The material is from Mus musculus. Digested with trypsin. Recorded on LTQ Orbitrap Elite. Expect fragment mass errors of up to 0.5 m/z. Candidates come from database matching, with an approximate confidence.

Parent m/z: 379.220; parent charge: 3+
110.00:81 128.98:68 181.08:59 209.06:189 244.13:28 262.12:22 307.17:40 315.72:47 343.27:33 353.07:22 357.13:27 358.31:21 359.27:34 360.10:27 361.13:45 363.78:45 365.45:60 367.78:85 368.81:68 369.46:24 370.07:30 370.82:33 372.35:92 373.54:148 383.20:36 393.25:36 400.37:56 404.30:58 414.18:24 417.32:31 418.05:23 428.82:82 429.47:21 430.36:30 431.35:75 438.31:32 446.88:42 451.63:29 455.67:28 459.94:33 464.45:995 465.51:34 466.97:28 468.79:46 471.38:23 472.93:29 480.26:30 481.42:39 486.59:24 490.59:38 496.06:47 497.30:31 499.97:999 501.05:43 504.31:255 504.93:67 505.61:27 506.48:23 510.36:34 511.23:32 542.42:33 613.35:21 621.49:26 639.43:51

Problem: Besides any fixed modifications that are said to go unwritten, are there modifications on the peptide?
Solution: No modification to report.

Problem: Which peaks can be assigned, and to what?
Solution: 372.35 is y7^2; 428.82 is y8^2 +L; 464.45 is y9^2 +A; 499.97 is y10^2 +A; 209.06 is b2 +HA; 393.25 is b4 +AL; 373.54 is prec-18^3; 110.00 is H immonium

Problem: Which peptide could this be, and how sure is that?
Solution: HAALLGGGQRR
Reliability: very high, 99%